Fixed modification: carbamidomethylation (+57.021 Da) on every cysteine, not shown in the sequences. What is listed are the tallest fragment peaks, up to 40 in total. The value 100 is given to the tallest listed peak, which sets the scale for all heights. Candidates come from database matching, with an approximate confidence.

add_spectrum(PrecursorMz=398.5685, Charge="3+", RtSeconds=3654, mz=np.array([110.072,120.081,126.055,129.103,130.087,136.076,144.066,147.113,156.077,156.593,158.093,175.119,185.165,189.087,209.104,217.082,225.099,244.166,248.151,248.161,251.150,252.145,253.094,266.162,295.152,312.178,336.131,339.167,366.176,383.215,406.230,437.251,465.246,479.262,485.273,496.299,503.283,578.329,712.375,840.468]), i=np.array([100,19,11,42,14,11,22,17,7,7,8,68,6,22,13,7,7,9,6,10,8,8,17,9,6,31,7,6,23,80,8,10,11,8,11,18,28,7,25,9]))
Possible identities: {"VLDHLIPGTTK": "confident, 99%"}
Molecular formula: C54H92N14O16 | Mass error: +1.8 ppm | Matched intensity: 41% | Bonds covered: 6 of 10 | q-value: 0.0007 | From protein: Mitochondrial inner membrane protein Mpv17 (Mpv17, P19258) | Protein's organism: Mus musculus
Peak labels:
ion	m/z
immonium H	110.07
y1-H2O	129.10
y5	503.28
int(LDH)	366.18
y1	147.11
y1-NH3	130.09
y5-H2O	485.27
b4	465.25
a4	437.25
y2	248.16
y4	406.23
y5^2+	252.15
int(LDHL)	479.26
b5	578.33
a2	185.17
Likely co-fragmented peptide: DTHKSEIAHR, charge 3, m/z 398.54; its peaks: y1 175.12, b2 217.08, y2 312.18, y3 383.22, y4 496.30, y6 712.38, y7 840.47

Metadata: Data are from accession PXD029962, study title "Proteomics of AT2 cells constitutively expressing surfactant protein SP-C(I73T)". Derived from Mus musculus. Sample conditions: strain: C57BL/6J; material: isolated lung alveolar type 2 cells; genotype: wild type (WT/CreERT). Protein digestion was performed with trypsin. MS/MS on Q Exactive HF, fragmentation by HCD.